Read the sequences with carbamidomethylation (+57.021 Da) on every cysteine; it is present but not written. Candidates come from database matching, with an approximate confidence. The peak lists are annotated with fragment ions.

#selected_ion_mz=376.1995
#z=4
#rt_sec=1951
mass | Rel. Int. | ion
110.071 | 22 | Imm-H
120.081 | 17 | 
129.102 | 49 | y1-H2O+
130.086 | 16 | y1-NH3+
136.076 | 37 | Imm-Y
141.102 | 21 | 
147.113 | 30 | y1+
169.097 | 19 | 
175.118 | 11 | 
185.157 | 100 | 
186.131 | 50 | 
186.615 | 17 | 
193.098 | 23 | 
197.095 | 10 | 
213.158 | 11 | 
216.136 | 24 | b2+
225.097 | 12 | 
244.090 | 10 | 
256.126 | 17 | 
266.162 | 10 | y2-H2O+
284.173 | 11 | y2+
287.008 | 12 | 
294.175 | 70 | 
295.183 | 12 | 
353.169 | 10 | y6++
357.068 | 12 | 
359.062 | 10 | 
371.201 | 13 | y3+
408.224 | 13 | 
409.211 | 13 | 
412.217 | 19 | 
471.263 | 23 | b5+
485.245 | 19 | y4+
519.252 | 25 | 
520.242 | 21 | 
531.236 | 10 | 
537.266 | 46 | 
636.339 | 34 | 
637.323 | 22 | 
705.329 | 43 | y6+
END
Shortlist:
#1 SKSPALNVGYNSHK (0.99)
Modified residues: none; Theoretical neutral mass: 1500.7685 Da; Precursor error: +0.3 ppm; Bond coverage: 7 of 13; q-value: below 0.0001; Protein: Small ribosomal subunit protein uS12 (rpsL, P0A4A7); Observed mass: 1500.769 Da; Residues the ladder does not order: S1-K2, S3-A5, L6-V8, G9-Y10

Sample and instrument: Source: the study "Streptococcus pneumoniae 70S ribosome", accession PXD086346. organism=Streptococcus pneumoniae TIGR4. Experimental condition: strain: TIGR4; material: purified 70S ribosome; genotype: wild type; extract: in-gel trypsin digest, three gel slices. Digestion enzyme: trypsin. Spectrometer: Q Exactive HF.